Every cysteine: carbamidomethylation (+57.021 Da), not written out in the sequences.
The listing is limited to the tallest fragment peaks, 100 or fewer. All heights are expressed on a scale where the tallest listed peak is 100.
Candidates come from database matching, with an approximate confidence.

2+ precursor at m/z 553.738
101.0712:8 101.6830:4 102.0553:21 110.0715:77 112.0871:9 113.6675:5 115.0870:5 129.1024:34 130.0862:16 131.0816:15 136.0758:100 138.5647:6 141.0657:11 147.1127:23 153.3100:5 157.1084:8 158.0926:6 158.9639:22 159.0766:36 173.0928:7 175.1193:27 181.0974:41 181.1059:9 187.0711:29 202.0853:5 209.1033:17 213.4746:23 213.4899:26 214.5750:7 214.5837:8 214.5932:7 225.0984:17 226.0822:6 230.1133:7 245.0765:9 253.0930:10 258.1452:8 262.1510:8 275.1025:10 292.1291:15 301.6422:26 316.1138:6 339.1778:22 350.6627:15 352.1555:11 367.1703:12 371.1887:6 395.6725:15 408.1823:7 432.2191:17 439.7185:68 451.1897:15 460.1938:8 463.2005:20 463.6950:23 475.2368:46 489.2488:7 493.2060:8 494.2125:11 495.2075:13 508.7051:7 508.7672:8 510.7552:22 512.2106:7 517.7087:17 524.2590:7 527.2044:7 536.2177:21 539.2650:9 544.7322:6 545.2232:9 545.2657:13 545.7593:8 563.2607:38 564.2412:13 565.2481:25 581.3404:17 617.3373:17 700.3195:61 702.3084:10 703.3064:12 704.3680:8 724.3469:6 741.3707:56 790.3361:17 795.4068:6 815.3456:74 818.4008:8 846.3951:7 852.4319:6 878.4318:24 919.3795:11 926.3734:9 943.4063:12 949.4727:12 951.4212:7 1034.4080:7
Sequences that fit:
1. YQDHMQER - 0.99
PTMs: none; Theoretical neutral mass: 1105.4611 Da; Matched intensity: 34%
Fragment annotation: Y immonium (136.0758) | H immonium (110.0715) | y6 (815.3456) | y5 (700.3195) | y4 (563.2607) | y1 (175.1193) | y7-17(2+) (463.6950) | E immonium (102.0553) | y7-18(2+) (463.2005) | y3 (432.2191) | y5(2+) (350.6627) | b2 (292.1291) | y7 (943.4063) | b2-17 (275.1025) | p-17(2+) (545.2232) | y7-17 (926.3734) | R-17 immonium (112.0871) | y1-18 (157.1084) | Q immonium (101.0712) | p-18(2+) (544.7322) | y1-17 (158.0926)

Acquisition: Cleavage enzyme: trypsin. The fragmentation method was HCD, and the measurements were made on Q Exactive HF-X.